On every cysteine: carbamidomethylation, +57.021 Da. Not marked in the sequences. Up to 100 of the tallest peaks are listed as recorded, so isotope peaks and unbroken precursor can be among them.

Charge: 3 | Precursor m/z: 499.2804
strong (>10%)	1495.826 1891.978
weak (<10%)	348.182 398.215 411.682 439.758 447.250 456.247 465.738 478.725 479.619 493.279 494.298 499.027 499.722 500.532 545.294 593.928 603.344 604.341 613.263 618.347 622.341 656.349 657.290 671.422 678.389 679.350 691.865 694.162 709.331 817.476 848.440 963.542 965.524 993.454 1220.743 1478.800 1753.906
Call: KNHLEGK(hib)AAISNK
Certainty: weak, 40%
Runners-up: none in contention
Measured neutral mass: 1494.819 Da
Labelled peaks: 348.182 (y3 +SNK), 603.344 (y6 +AAI), 817.476 (y7 +K(hib)), 493.279 (b4), 622.341 (b5 +E), 679.350 (b6 +G), 447.250 (b7++ +K(hib)), 618.347 (b11++), 1495.826 (precursor)

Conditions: The material is from Mus musculus. The sample: material: kidney. Enzyme: trypsin. Data were collected on timsTOF Pro. The peak lists were processed by MaxQuant, which moves fragments of known charge to their 1+ m/z.